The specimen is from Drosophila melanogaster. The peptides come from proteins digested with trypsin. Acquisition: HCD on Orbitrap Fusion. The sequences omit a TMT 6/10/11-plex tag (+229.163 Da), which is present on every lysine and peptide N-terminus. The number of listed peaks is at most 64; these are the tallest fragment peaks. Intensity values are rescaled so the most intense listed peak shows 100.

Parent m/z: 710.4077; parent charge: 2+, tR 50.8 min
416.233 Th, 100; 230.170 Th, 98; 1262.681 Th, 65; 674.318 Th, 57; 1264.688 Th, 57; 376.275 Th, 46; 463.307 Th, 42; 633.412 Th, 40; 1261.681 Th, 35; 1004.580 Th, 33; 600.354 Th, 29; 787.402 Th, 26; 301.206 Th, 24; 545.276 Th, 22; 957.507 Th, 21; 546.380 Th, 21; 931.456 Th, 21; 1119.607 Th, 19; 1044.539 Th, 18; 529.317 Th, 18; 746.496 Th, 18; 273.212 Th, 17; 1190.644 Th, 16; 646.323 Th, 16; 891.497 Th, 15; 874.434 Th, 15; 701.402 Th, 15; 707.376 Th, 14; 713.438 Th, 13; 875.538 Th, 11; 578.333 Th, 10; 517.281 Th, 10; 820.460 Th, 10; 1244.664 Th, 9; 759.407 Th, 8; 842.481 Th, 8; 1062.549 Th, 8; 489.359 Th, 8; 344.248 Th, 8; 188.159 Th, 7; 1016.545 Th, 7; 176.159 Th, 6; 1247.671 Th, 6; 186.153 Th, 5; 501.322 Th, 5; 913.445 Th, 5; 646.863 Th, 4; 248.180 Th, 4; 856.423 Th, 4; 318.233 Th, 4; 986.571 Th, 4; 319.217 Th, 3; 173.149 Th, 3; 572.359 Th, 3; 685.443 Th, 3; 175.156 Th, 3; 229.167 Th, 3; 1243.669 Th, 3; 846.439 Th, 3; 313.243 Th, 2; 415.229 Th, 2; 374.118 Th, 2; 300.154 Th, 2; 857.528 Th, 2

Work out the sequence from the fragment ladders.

The neutral mass is 1418.801 Da for the 2+ precursor at m/z 710.4077.

Beginning at water plus a proton (19.018), read the y ions from the C-terminus:
y1 376.275: +357.257 = K(+229.16)
y2 463.307: +87.032 = S
y3 578.333: +115.026 = D
y4 707.376: +129.043 = E
y5 820.460: +113.084 = L/I
y6 891.497: +71.037 = A
y7 1004.580: +113.083 = L/I
y8 1119.607: +115.027 = D
Delta (MH+ - last y): 300.20 = A with the terminal +229.16

Reading the b ions from the N-terminus, with a proton (1.007) as the start:
b1 301.206: +300.199 = A with the terminal +229.16
b2 416.233: +115.027 = D
b3 529.317: +113.084 = L/I
b4 600.354: +71.037 = A
b5 713.438: +113.084 = L/I
b6 842.481: +129.043 = E
b7 957.507: +115.026 = D
b8 1044.539: +87.032 = S
Last b ion to MH+ minus water: 357.26 = K(+229.16)

Peptide matched to the spectrum: ADIAIEDSK, computed mass 1418.802 Da. The mass differences alone cannot distinguish L from I.

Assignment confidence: firm
Assigned peaks: 230.170 -> tag ion; 273.212 -> a1; 300.154 -> int DIA; 301.206 -> b1; 376.275 -> y1; 416.233 -> b2; 463.307 -> y2; 501.322 -> a3; 529.317 -> b3; 572.359 -> a4; 578.333 -> y3; 600.354 -> b4; 685.443 -> a5; 701.402 -> parent-H2O²⁺; 707.376 -> y4; 713.438 -> b5; 820.460 -> y5; 842.481 -> b6; 891.497 -> y6; 957.507 -> b7; 986.571 -> y7-H2O; 1004.580 -> y7; 1016.545 -> a8; 1044.539 -> b8; 1119.607 -> y8